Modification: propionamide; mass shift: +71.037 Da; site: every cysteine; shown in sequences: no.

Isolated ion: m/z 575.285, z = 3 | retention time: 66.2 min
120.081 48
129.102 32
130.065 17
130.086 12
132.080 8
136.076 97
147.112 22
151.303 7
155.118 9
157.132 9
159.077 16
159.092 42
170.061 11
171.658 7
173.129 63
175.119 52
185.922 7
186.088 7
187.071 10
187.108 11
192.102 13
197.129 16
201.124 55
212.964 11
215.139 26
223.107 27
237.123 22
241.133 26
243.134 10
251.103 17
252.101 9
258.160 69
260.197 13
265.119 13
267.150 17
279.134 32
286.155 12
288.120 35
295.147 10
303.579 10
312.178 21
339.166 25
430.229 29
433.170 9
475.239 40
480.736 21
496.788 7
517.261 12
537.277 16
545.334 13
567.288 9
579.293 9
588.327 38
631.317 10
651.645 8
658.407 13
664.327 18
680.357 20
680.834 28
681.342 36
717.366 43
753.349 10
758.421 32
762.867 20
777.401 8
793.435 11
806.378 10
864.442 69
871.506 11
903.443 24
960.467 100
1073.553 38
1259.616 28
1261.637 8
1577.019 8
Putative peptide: ISYTGELGWELYHR 0.99
Calculated mass: 1722.8366 Da
Share of listed intensity explained: 54%
Bond coverage: 11 of 13
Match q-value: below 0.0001
Source protein: Dimethylglycine dehydrogenase (DMGDH, F1MDJ6)
Protein positions: 674-687
Organism: Bos taurus
Precursor neutral mass: 1722.833 Da
Fragment ions: immonium Y (136.076), int TG (159.077), immonium W (159.092), a2 (173.129), y1 (175.119), int GE (187.071), b2 (201.124), int EL-CO (215.139), int SY-CO (223.107), int YT-CO (237.123), int EL (243.134), int SY (251.103), int YT (265.119), y4-NH3 2+ (286.155), int TGE (288.120), y2-NH3 (295.147), y2 (312.178), y3 (475.239), y7 2+ (480.736), y8 2+ (537.277), y4 (588.327), y11 2+ (680.834), y11 2+ iso1 (681.342), y5 (717.366), y6 (903.443), y7 (960.467), y8 (1073.553), y10 (1259.616)

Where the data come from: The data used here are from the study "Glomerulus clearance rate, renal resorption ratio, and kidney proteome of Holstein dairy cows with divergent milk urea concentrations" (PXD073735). The sample was taken from Bos taurus. Conditions of this sample: strain: German Holstein; material: kidney cortex and medulla; medium: total mixed ration, 15% crude protein. The peptides come from proteins digested with trypsin. Instrument = Q Exactive HF.